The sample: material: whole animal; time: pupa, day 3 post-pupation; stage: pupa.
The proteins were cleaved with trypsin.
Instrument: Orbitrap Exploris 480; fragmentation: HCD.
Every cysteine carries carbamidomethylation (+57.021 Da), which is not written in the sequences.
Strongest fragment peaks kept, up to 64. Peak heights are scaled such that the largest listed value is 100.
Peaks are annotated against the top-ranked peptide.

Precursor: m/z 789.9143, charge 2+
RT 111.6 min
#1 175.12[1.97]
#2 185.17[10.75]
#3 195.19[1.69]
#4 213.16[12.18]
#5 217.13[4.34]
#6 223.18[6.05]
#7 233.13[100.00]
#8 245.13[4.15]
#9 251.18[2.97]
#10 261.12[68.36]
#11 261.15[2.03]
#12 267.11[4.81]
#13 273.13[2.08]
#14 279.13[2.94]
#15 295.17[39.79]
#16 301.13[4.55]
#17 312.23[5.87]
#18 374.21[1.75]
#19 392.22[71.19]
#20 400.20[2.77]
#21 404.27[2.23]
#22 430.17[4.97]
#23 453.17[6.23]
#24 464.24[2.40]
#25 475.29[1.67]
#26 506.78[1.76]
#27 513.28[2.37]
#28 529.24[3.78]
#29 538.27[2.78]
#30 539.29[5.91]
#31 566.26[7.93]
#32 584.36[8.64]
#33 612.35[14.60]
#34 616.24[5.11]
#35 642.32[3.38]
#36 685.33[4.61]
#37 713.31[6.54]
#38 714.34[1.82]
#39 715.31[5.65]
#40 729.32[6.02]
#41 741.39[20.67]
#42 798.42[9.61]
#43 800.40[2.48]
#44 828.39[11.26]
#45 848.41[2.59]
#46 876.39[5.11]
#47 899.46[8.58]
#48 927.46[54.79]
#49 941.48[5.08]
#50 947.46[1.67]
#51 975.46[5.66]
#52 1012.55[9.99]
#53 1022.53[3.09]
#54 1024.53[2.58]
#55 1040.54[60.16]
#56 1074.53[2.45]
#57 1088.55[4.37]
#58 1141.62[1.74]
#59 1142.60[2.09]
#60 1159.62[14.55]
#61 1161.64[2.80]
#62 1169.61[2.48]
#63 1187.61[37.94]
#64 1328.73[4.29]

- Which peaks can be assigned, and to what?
  y2	295.17
y3	392.22
y4	539.29
b2	213.16
b3	312.23
b4	475.29
b5	612.35
b6	741.39
b7	798.42
b8	927.46
b8^2	464.24
b9	1040.54
b10	1187.61
y3-H2O	374.21
b9-H2O	1022.53
b10-H2O	1169.61
a2	185.17
a5	584.36
a8	899.46
a9	1012.55
a10	1159.62
internal-FP-CO	217.13
internal-PY-CO	233.13
internal-FP	245.13
internal-PY	261.12
internal-HE	267.11
internal-YH-CO	273.13
internal-YH	301.13
internal-VYH	400.20
internal-YHE	430.17
internal-HEGE	453.17
internal-LVYH	513.28
internal-VYHE	529.24

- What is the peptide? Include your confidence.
  VLVYHEGELFPYL - 99%

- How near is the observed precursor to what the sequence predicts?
  That is an error of +0.7 ppm, since the calculated m/z is 789.9138.

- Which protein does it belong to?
  Arylphorin (100862800, G9I6Y1), residues 671 to 683; number of other genes with the same peptide: 1.

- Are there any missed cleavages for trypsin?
  No missed sites.

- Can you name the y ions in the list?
  y2, y3 and y4.